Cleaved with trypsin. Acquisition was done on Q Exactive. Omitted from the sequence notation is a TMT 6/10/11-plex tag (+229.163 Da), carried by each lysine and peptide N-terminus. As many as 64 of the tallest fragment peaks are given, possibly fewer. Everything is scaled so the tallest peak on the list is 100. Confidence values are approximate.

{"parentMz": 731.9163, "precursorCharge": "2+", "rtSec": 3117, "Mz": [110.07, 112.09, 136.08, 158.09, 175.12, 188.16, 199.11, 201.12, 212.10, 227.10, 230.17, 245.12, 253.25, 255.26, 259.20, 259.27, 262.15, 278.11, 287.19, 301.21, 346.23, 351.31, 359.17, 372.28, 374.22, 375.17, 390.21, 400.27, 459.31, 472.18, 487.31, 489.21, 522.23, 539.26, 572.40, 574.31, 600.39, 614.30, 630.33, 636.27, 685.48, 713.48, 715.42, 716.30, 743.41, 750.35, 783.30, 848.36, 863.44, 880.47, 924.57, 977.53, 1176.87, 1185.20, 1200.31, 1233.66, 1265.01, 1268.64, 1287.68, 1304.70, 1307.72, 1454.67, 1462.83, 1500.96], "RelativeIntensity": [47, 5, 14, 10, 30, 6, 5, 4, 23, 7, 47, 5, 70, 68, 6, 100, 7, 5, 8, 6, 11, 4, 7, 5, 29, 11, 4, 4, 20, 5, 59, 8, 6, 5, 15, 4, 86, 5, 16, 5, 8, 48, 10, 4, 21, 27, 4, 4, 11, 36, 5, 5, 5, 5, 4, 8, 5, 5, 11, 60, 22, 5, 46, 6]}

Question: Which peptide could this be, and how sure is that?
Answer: GSLLLPNYNSR, 99%

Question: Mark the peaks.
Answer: 600.39 [b4], 487.31 [b3], 713.48 [b5], 230.17 [tag ion], 1462.83 [parent], 175.12 [y1], 374.22 [b2], 750.35 [y6], 459.31 [a3], 572.40 [a4], 136.08 [immonium Y], 346.23 [a2], 375.17 [internal PNY], 863.44 [y7], 158.09 [y1-NH3], 489.21 [internal PNYN], 287.19 [b1], 685.48 [a5], 359.17 [y3-NH3], 262.15 [y2], 522.23 [y4-NH3], 259.20 [a1], 112.09 [immonium R-NH3], 636.27 [y5-NH3], 924.57 [b7], 539.26 [y4], 245.12 [y2-NH3]